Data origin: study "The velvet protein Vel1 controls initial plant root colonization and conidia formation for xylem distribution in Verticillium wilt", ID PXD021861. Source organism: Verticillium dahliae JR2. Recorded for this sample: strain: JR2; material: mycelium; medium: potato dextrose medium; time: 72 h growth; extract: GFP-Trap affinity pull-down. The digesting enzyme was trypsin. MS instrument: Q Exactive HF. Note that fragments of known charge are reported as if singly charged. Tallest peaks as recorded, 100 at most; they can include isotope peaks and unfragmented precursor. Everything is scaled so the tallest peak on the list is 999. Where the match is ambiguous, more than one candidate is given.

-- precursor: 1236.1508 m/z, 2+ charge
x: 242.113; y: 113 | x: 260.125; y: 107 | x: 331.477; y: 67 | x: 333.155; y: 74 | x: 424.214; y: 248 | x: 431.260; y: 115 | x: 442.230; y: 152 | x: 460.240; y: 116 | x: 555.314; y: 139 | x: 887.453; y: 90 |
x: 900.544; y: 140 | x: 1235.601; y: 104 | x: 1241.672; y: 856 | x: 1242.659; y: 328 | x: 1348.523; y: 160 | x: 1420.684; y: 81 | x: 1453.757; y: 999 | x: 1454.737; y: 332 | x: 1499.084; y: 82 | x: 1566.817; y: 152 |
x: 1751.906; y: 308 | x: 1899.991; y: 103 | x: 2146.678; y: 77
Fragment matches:
ion	m/z
y4+	431.26
y8+	900.54
y11+	1241.67
y13+	1453.76
y14+	1566.82
y16+	1751.91
b3+	260.13
b5+	460.24
b3-H2O+	242.11
b5-H2O+	442.23
b6-H2O+	555.31
b9-H2O+	887.45
FGQ internal	333.16
Best candidate: STAISLFGQLPDPEDIKDIVGQK
Certainty: 90%
Modifications: none
Error: -3.4 ppm
Cleavages seen: 8 of 22
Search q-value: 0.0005
Protein match: Elongation factor 2 (BJF96_g2398, A0A2J8CTE7)
Measured neutral mass: 2470.287 Da
Residues whose order the peaks leave open: S1-A3, I4-S5, L6-F7, G8-Q9, P11-D12, P13-D15, I16-I19, V20-K23